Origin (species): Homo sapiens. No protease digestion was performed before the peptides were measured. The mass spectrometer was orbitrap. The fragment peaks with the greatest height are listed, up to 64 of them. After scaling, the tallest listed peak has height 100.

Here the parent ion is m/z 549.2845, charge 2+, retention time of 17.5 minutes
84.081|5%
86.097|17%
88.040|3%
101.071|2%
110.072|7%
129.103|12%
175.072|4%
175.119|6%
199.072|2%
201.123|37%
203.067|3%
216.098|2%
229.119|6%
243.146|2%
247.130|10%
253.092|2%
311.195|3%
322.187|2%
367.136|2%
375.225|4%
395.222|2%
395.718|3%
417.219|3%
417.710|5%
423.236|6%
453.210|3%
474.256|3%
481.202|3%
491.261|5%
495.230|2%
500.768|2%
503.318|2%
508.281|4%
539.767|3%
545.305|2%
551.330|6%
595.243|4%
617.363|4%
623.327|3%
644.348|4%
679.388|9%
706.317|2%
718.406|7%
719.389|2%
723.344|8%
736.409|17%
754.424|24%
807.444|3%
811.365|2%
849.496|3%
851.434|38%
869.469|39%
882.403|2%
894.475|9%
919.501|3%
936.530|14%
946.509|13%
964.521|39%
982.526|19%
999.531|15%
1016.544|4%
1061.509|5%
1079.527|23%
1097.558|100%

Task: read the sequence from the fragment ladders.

The neutral mass calculated from the precursor m/z 549.2845 and charge 2+ is 1096.554 Da.

y ladder from the C-terminus, baseline water + proton = 19.018:
y2 247.130: +228.112 = a gap (could be D + L/I, or E + V, or M + P, in either order)
y3 375.225: +128.095 = K
y4 503.318: +128.093 = K
y5 617.363: +114.045 = N
y6 754.424: +137.061 = H
y8 982.526: +228.102 = a gap (could be D + L/I, or E + V, or M + P, or N + N, in either order)
From the end of the y ladder to the whole peptide (MH+): 115.04 = D

With a proton (1.007) as the starting point, the b ladder from the N-terminus reads:
b2 229.119: +228.112 = a gap (could be D + L/I, or E + V, or M + P, in either order)
b4 481.202: +252.083 = a gap (could be D + H, in either order)
b5 595.243: +114.041 = N
b6 723.344: +128.101 = K
b7 851.434: +128.090 = K
b8 964.521: +113.087 = L/I
From the last b ion to the whole peptide (MH+ - H2O): 115.03 = D

Given the precursor mass, the b ion at 229.119 and the y ion at 982.526 break bonds that are 113.08 apart: L/I
Given the precursor mass, the b ion at 229.119 and the y ion at 754.424 break bonds that are 115.03 apart: D

The peptide matched here is DIDHNKKID; its mass is calculated as 1096.551 Da. The steps do not tell L from I, so the letters chosen there are not shown by the ladders.

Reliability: confident, 99%
Peak identities: 247.130 y2, 375.225 y3, 503.318 y4, 617.363 y5, 754.424 y6, 982.526 y8, 229.119 b2, 481.202 b4, 595.243 b5, 723.344 b6, 851.434 b7, 964.521 b8, 736.409 y6-H2O, 706.317 b6-NH3, 417.219 b7-H2O++, 417.710 b7-NH3++, 946.509 b8-H2O, 474.256 b8-NH3++, 88.040 a1, 201.123 a2, 453.210 a4, 936.530 a8, 1097.558 p, 243.146 int(NK), 253.092 int(DH), 367.136 int(DHN), 495.230 int(DHNK), 84.081 immonium K-NH3, 86.097 immonium L/I, 110.072 immonium H